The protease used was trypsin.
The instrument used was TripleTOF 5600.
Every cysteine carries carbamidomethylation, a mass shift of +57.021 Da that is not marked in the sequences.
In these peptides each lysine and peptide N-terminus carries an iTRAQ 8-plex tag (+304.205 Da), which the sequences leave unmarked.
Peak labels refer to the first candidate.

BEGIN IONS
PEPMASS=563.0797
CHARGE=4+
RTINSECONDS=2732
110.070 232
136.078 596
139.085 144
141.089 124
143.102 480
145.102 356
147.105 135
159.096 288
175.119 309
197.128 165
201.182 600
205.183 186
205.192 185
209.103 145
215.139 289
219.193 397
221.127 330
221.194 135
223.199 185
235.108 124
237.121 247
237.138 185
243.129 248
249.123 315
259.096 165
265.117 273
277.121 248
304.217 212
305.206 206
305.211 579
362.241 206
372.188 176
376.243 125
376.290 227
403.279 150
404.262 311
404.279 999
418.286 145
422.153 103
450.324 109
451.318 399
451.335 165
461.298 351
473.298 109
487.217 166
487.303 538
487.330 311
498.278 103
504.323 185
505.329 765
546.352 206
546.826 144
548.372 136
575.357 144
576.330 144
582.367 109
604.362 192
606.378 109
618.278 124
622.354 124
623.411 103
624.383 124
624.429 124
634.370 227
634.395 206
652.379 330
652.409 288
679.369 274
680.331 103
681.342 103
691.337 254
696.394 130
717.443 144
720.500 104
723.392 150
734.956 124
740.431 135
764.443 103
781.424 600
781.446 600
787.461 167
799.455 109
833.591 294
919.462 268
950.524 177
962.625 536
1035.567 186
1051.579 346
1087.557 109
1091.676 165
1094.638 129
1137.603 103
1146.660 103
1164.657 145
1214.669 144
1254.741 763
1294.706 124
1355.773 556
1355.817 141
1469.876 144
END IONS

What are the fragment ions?
b1 404.279
b2 505.329
y7 1254.741
b4 781.446
imm Y 136.078
whole tag 305.211
y8 1355.773
y5 962.625
y1 175.119
y4 833.591
b3 652.409
a1 376.290
y2(2+) 304.217
b3-H2O 634.395
y6 1091.676
y5-NH3(2+) 473.298
y10(2+) 799.455
y3 720.500

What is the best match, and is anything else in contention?
#1 VTFELTYEELLKR	0.99